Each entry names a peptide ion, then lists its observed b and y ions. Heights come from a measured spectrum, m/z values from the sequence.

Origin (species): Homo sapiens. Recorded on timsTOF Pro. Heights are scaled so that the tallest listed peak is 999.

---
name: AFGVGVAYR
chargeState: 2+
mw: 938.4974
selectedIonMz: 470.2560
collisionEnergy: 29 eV
mass_to_charge: [219.113, 276.134, 338.182, 375.203, 409.219, 508.288, 531.293, 565.309, 664.378, 721.399, 765.393, 868.468]
int: [180, 409, 131, 225, 263, 402, 169, 999, 207, 928, 180, 131]
label: ["b2", "b3", "y2", "b4", "y3", "y4", "b6", "y5", "y6", "y7", "b8", "y8"]

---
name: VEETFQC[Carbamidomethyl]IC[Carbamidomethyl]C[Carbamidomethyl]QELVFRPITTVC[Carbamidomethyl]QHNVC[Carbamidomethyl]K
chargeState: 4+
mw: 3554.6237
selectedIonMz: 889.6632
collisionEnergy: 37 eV
mass_to_charge: [229.118, 307.143, 358.161, 406.212, 459.209, 473.205, 520.255, 573.263, 606.277, 623.787, 657.314, 728.855, 734.336, 785.372, 806.906, 880.440, 894.366, 929.974, 945.403, 986.516, 1051.038, 1115.067, 1145.519, 1167.481, 1195.082, 1275.098, 1327.512, 1331.640, 1411.655, 1456.703]
int: [517, 525, 448, 689, 646, 586, 474, 525, 896, 474, 637, 388, 999, 362, 439, 310, 431, 629, 362, 319, 930, 594, 370, 250, 551, 388, 344, 388, 413, 103]
label: ["b2", "y2", "b3", "y3", "b4", "y7 2+", "y4", "y9 2+", "b5", "y10 2+", "y5", "y12 2+", "b6", "y6", "y13 2+", "y14 2+", "b7", "y15 2+", "y7", "y16 2+", "y17 2+", "y18 2+", "y9", "b9", "y19 2+", "y20 2+", "b10", "y21 2+", "y22 2+", "y12"]

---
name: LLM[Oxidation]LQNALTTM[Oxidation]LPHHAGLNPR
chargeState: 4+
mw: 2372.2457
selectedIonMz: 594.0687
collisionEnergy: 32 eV
mass_to_charge: [272.172, 374.211, 382.712, 386.215, 451.241, 487.295, 499.299, 499.768, 556.310, 556.320, 615.353, 627.357, 729.396, 730.875, 764.416, 787.417, 901.475, 998.528]
int: [234, 702, 882, 585, 684, 270, 369, 999, 747, 981, 621, 504, 234, 342, 513, 189, 810, 243]
label: ["y2", "b3", "y7 2+", "y3", "y8 2+", "b4", "y4", "y9 2+", "y10 2+", "y5", "b5", "y6", "b6", "y13 2+", "y7", "y14 2+", "y8", "y9"]

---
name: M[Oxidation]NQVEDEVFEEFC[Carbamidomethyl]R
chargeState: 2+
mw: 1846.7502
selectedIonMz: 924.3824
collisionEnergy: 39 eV
mass_to_charge: [262.086, 335.150, 390.144, 482.218, 489.213, 611.261, 618.255, 733.282, 740.303, 862.325, 887.372, 961.393, 986.440, 1115.483, 1230.510, 1237.504, 1359.552]
int: [232, 696, 908, 605, 605, 596, 717, 383, 424, 101, 999, 252, 565, 969, 131, 212, 383]
label: ["b2", "y2", "b3", "y3", "b4", "y4", "b5", "b6", "y5", "b7", "y6", "b8", "y7", "y8", "y9", "b10", "y10"]

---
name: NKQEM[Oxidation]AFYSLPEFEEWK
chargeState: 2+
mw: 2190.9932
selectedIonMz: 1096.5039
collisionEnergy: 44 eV
mass_to_charge: [333.192, 462.235, 591.277, 647.282, 738.346, 865.387, 964.441, 1028.451, 1115.483, 1164.557, 1325.620]
int: [468, 999, 139, 734, 531, 936, 683, 480, 822, 152, 139]
label: ["y2", "y3", "y4", "b5", "y5", "b7", "y7", "b8", "b9", "y9", "b11"]

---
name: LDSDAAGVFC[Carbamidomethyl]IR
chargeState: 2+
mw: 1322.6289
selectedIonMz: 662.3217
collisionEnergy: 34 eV
mass_to_charge: [229.118, 288.203, 316.150, 431.177, 448.234, 502.214, 573.251, 595.302, 630.273, 694.370, 751.392, 822.429, 876.410, 893.466, 1008.493, 1095.525, 1210.552]
int: [320, 148, 375, 281, 320, 219, 105, 777, 148, 273, 940, 999, 160, 199, 238, 406, 207]
label: ["b2", "y2", "b3", "b4", "y3", "b5", "b6", "y4", "b7", "y5", "y6", "y7", "b9", "y8", "y9", "y10", "y11"]

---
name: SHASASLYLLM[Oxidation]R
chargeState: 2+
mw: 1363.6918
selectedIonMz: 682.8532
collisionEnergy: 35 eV
mass_to_charge: [225.098, 296.135, 322.154, 383.167, 435.238, 454.204, 541.237, 548.323, 654.321, 711.386, 817.384, 824.470, 911.502, 930.468, 982.539, 1043.552, 1069.571, 1140.608]
int: [452, 999, 358, 310, 310, 560, 351, 560, 419, 230, 263, 338, 310, 149, 74, 74, 162, 526]
label: ["b2", "b3", "y2", "b4", "y3", "b5", "b6", "y4", "b7", "y5", "b8", "y6", "y7", "b9", "y8", "b10", "y9", "y10"]

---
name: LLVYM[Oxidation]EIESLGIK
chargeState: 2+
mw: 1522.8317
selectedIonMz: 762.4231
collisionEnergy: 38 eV
mass_to_charge: [227.175, 317.218, 430.302, 489.307, 517.334, 636.343, 759.461, 765.385, 888.504, 1035.539, 1198.602, 1297.671]
int: [999, 557, 506, 696, 847, 126, 670, 519, 632, 721, 164, 696]
label: ["b2", "y3", "y4", "b4", "y5", "b5", "y7", "b6", "y8", "y9", "y10", "y11"]

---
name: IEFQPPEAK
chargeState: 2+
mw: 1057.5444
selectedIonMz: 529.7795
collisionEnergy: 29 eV
mass_to_charge: [218.150, 243.134, 347.193, 390.202, 444.245, 541.298, 615.314, 669.357, 712.366, 816.425, 841.409, 945.468]
int: [279, 330, 239, 290, 283, 999, 171, 167, 868, 442, 127, 239]
label: ["y2", "b2", "y3", "b3", "y4", "y5", "b5", "y6", "b6", "y7", "b7", "y8"]

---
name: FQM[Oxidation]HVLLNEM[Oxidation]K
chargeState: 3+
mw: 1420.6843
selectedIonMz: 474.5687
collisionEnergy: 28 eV
mass_to_charge: [276.134, 294.148, 386.694, 423.170, 423.191, 500.258, 500.268, 537.234, 560.229, 573.786, 637.815, 650.318, 659.297, 763.402, 772.381, 862.470, 999.529]
int: [828, 504, 432, 747, 513, 99, 648, 756, 711, 450, 513, 441, 711, 999, 108, 90, 522]
label: ["b2", "y2", "b6 2+", "b3", "y3", "b8 2+", "y8 2+", "y4", "b4", "y9 2+", "y10 2+", "y5", "b5", "y6", "b6", "y7", "y8"]

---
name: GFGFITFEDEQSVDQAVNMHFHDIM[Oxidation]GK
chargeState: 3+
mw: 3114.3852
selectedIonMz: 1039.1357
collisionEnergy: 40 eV
mass_to_charge: [205.097, 262.119, 351.170, 409.187, 522.271, 566.257, 623.319, 672.813, 716.340, 863.408, 986.954, 1000.467, 1051.475, 1143.499, 1173.510, 1245.550, 1247.044, 1297.568, 1354.110]
int: [449, 282, 500, 854, 449, 514, 384, 159, 326, 181, 348, 87, 340, 145, 528, 239, 246, 999, 398]
label: ["b2", "b3", "y3", "b4", "b5", "y9 2+", "b6", "y11 2+", "y6", "y7", "y17 2+", "y8", "y18 2+", "b10", "y20 2+", "y10", "y21 2+", "y22 2+", "y23 2+"]

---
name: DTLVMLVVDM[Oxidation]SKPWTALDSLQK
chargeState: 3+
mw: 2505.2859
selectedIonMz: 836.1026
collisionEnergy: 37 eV
mass_to_charge: [217.082, 275.171, 330.166, 388.255, 429.234, 475.287, 560.275, 579.811, 590.314, 643.859, 673.359, 703.398, 760.893, 772.427, 774.436, 818.406, 867.940, 871.496, 875.483, 917.474, 974.016, 986.523, 1039.537, 1061.563, 1089.071, 1145.613, 1158.615, 1286.710, 1373.742]
int: [435, 362, 714, 310, 999, 310, 295, 414, 347, 336, 513, 248, 295, 248, 62, 357, 461, 300, 109, 357, 393, 217, 300, 259, 378, 280, 243, 62, 57]
label: ["b2", "y2", "b3", "y3", "b4", "y4", "b5", "y10 2+", "y5", "y11 2+", "b6", "y6", "y13 2+", "b7", "y7", "y14 2+", "y15 2+", "b8", "y8", "y16 2+", "y17 2+", "b9", "y18 2+", "y9", "y19 2+", "y20 2+", "y10", "y11", "y12"]